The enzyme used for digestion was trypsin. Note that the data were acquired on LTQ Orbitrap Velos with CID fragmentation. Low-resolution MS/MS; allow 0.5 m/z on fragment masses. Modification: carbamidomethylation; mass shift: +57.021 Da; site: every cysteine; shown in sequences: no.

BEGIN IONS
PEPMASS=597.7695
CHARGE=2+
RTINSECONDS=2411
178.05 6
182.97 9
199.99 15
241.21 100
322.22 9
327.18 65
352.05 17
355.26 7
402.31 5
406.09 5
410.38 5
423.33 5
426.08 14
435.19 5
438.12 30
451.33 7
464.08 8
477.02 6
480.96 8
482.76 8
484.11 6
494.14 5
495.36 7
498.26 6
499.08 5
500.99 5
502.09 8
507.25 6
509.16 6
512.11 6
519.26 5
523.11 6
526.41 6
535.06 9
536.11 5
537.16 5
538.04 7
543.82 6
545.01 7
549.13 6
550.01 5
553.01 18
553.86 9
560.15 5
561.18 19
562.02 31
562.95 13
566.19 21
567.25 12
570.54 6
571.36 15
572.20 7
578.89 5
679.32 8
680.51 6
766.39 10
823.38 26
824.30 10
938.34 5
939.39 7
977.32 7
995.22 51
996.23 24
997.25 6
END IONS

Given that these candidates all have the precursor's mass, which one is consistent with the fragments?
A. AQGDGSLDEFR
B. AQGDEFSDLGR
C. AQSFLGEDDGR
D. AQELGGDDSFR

Selected: A, AQGDGSLDEFR. The b and y ion matches total 11 for A, 7 for B, 4 for C and 6 for D.

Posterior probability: 99%
Labelled peaks: 322.22 (y2) | 451.33 (y3) | 566.19 (y4) | 679.32 (y5) | 766.39 (y6) | 823.38 (y7) | 938.34 (y8) | 995.22 (y9) | 562.02 (y10^2) | 199.99 (b2) | 549.13 (y4-NH3) | 977.32 (y9-H2O) | 182.97 (b2-NH3) | 355.26 (b4-NH3) | 824.30 (y7 isotope) | 996.23 (y9 isotope)